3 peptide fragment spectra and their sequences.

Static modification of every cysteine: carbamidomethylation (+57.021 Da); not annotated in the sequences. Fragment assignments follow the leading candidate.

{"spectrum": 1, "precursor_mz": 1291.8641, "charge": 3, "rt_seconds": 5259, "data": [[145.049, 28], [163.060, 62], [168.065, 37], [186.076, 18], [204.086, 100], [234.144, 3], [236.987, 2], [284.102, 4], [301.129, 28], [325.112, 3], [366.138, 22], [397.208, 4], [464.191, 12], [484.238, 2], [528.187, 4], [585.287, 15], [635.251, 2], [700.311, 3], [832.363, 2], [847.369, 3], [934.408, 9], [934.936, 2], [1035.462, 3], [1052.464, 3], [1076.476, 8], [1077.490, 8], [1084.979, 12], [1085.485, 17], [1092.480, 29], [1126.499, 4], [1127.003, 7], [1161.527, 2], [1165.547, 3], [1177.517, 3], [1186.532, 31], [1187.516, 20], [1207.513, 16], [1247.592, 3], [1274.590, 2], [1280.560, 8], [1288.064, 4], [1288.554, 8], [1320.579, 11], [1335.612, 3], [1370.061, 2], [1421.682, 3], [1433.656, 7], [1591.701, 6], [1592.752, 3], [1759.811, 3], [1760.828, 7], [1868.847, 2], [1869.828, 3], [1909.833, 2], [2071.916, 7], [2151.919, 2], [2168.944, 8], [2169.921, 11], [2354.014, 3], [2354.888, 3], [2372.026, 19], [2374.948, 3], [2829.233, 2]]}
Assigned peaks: 234.14: y2 +SK; 397.21: y3 +Y; 484.24: y4 +S; 585.29: y5 +T; 700.31: y6 +D; 847.37: y7 +F; 934.41: y8 +S; 1035.46: y9 +T; 1092.48: y10 +G; 1207.51: y11 +D; 1320.58: y12 +L; 1433.66: y13 +L; 1868.85: y17; 934.94: y17(2+); 301.13: b2 +YH; 464.19: b3 +Y; 635.25: b5 +NG; 1077.49: b9; 832.36: b7-17; 168.07: HexNAc-2H2O; 186.08: HexNAc-H2O; 204.09: HexNAc; 366.14: HexHexNAc; 528.19: Hex2HexNAc; 1084.98: Y0(2+); 1186.53: Y1(2+); 1288.06: Y2(2+); 2168.94: Y0; 2372.03: Y1; 1085.49: Y0(2+) 13C
Peptide: YHYN[+1702.5813]GTLLDGTSFDTSYSK picked at isotope +2 (0.90)
Elemental formula: C161H243N25O84 | Bonds covered: 15 of 18 | Precursor neutral mass: 3872.570 Da (M+2 peak)

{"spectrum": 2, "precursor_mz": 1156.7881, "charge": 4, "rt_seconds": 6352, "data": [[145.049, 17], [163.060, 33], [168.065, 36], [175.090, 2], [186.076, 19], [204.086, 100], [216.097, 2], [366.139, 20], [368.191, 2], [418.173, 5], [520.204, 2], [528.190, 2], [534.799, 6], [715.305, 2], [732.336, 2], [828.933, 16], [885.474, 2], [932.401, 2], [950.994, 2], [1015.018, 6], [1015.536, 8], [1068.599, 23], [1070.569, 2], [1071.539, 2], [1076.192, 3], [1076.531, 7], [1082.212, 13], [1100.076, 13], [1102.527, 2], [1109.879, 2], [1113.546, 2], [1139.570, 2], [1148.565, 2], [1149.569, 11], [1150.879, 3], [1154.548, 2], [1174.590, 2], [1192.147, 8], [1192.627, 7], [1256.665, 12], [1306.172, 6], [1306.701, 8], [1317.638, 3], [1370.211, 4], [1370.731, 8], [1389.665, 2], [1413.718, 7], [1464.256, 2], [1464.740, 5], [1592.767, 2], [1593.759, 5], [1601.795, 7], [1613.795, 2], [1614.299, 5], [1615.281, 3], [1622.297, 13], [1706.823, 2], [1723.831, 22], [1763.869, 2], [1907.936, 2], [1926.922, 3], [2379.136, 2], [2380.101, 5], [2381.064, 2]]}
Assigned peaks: 1068.60: y9; 534.80: y9(2+); 828.93: y14(2+); 885.47: y15(2+) +L; 950.99: y16(2+) +M; 1015.02: y17(2+) +Q; 1100.08: y19(2+) +GI; 1192.15: y21(2+) +AL; 1256.67: y22(2+) +E; 1306.17: y23(2+) +V; 1370.21: y24(2+) +Q; 1413.72: y25(2+) +S; 1464.26: y26(2+) +T; 418.17: b4; 732.34: b7 +SQV; 932.40: b9 +EA; 1102.53: b11 +LG; 715.31: b7-17; 1723.83: b17-18; 175.09: a2; 168.07: HexNAc-2H2O; 186.08: HexNAc-H2O; 204.09: HexNAc; 366.14: HexHexNAc; 528.19: Hex2HexNAc; 1149.57: Y1(3+); 1622.30: Y0(2+); 216.10: internal NT
Peptide: AMN[+1378.4757]TSQVEALGIQMLPGYRDPYHGRPLTK picked at isotope +2 (0.90)
Elemental formula: C194H313N43O82S2 | Bonds covered: 14 of 28 | Precursor neutral mass: 4623.123 Da (M+2 peak)

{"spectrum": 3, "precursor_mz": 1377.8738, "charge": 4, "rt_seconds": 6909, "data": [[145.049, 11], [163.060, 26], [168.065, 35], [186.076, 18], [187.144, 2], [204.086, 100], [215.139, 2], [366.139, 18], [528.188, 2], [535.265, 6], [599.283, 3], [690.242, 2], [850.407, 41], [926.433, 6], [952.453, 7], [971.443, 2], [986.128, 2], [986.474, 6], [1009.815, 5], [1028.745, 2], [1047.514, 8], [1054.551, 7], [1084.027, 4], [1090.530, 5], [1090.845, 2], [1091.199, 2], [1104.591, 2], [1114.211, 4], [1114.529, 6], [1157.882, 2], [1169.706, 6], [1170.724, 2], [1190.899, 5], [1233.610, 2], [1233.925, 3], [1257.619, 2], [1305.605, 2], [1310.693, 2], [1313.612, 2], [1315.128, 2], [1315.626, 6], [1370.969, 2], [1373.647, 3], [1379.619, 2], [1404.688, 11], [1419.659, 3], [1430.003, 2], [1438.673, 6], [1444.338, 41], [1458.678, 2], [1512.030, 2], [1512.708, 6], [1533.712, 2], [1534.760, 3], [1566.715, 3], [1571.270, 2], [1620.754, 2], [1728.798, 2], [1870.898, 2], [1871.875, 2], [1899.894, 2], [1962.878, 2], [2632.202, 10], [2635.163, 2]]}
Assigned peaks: 535.27: y4; 926.43: y7 +VYE; 599.28: y9(2+) +RD; 850.41: y13(2+); 1084.03: y17(2+); 1315.13: y21(2+); 952.45: y23(3+) +PE; 986.13: y24(3+) +T; 1009.82: y25(3+) +A; 1047.51: y26(3+) +L; 1090.53: y27(3+) +E; 1114.21: y28(3+) +A; 1190.90: y30(3+) +TE; 1233.61: y31(3+) +Q; 215.14: b2 +TL; 1419.66: y23-17(2+); 971.44: b9-17; 187.14: a2; 168.07: HexNAc-2H2O; 186.08: HexNAc-H2O; 204.09: HexNAc; 366.14: HexHexNAc; 528.19: Hex2HexNAc; 1444.34: Y1(3+); 1512.03: Y2(3+); 1315.63: y21(2+) 13C
Peptide: TLTN[+1378.4757]QTEAELATPEGIYERPVDYLPERDVYESLCR picked at isotope +2 (0.90)
Elemental formula: C231H365N49O103S | Bonds covered: 15 of 34 | Precursor neutral mass: 5507.466 Da (M+2 peak)

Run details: Sample source (organism): Homo sapiens. Tryptic digests of meningeal cells; about 3 µg peptides on an Ultimate 3000 RSLCnano with in-house C18 column and 140 min gradient, coupled to a Q Exactive HF; data-dependent top-16 acquisition, positive mode, HCD. Sample details: material: primary meningeal cells; extract: tryptic digest, total proteome. The sample was digested using trypsin. Run on Q Exactive HF.